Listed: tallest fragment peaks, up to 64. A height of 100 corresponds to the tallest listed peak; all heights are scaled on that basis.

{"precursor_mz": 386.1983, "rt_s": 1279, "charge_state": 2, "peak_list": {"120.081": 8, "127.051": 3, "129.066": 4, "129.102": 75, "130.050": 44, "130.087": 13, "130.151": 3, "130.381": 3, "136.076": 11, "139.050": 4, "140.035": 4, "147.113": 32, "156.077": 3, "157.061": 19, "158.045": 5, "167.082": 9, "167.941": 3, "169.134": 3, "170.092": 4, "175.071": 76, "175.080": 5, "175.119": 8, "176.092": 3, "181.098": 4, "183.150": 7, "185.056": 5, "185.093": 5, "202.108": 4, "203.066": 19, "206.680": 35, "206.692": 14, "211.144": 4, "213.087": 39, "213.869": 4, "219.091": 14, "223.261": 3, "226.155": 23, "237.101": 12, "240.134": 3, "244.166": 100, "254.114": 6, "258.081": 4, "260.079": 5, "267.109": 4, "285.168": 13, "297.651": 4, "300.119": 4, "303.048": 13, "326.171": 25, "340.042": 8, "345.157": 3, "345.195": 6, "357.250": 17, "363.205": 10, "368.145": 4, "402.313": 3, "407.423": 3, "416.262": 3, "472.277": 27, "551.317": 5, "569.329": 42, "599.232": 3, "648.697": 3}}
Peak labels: y2 at 244.17, a2 at 175.07, y1-H2O at 129.10, y5 at 569.33, int PD at 213.09, y1 at 147.11, y4 at 472.28, int PDL at 326.17, y2-H2O at 226.16, b2 at 203.07, y3 at 357.25, y1-NH3 at 130.09, y5^2+ at 285.17, int SP-H2O at 167.08, int LP-CO at 183.15, y5-H2O at 551.32, b2-H2O at 185.06, int SP at 185.09, b3 at 300.12, int LP at 211.14
Match: DSPDLPK (0.98)
Mods: none; Formula: C33H54N8O13; Precursor mass error: +1.3 ppm; Protein: Albumin (ALB, P02769); Position in protein: 132-138; Organism: Bos taurus; Observed mass: 770.382 Da; Order not shown by the fragments: D1-S2

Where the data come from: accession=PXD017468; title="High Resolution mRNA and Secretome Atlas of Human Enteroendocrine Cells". The sample comes from Homo sapiens. The sample: material: organoid conditioned medium; treatment: forskolin; dose: 10 µM; time: 24 h secretion after 5 days differentiation; extract: 10 kDa filtrate, endogenous peptides. The proteins underwent trypsin digestion. Acquisition details: instrument Q Exactive HF, fragmentation HCD.